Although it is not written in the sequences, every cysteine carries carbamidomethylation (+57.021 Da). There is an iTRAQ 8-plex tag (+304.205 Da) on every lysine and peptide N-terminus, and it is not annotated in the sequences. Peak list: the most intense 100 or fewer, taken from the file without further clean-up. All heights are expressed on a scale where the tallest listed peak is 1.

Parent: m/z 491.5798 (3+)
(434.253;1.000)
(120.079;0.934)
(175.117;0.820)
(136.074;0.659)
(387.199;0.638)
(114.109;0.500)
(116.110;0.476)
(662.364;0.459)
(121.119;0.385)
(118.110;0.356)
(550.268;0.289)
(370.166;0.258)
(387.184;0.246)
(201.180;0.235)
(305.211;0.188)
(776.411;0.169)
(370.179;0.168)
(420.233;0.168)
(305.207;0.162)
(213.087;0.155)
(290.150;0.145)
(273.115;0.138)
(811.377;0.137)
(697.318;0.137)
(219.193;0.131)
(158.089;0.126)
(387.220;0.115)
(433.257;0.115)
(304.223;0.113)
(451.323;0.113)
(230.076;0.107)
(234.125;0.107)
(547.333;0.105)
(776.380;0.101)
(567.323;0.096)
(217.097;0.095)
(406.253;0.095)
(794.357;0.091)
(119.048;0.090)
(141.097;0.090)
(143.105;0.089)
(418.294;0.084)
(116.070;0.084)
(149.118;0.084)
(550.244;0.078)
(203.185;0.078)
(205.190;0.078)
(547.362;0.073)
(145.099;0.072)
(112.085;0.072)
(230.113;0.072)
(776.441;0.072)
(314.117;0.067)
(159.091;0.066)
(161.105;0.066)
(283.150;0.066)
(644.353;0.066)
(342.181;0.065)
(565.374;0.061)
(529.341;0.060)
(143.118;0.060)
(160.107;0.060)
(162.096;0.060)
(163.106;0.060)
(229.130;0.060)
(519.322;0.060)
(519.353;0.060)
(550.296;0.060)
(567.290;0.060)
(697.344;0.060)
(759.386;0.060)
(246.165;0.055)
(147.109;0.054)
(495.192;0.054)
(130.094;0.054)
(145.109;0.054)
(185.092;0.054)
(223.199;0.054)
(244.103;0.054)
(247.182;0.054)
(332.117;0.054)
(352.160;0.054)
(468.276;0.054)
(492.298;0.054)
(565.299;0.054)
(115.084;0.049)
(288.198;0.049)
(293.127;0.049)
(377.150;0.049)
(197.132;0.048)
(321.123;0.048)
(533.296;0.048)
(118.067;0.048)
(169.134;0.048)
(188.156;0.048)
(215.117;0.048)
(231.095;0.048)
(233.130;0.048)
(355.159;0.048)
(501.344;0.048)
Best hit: EIDNFYPDR 0.99
Mods: only the fixed ones; Theoretical neutral mass: 1471.7250 Da; Backbone bonds with an ion: 8 of 8; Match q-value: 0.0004; Species: Felis catus; Precursor neutral mass: 1471.718 Da
Labelled peaks:
114.109	reporter
116.110	reporter
118.110	reporter
121.119	reporter
136.074	immonium Y
175.117	y1
185.092	int(PD-CO)
213.087	int(PD)
230.076	int(DN)
273.115	y2-NH3
290.150	y2
305.211	tag ion
370.166	y3-NH3
387.199	y3
406.253	a1
434.253	b1
519.353	a2
547.333	b2
550.268	y4
644.353	b3-H2O
662.364	b3
697.318	y5
759.386	b4-NH3
776.411	b4
794.357	y6-NH3
811.377	y6

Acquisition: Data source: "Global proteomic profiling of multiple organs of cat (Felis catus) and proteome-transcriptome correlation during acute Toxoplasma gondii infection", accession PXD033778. This sample is of Felis catus origin. The proteins underwent trypsin digestion. Instrument of acquisition: TripleTOF 5600.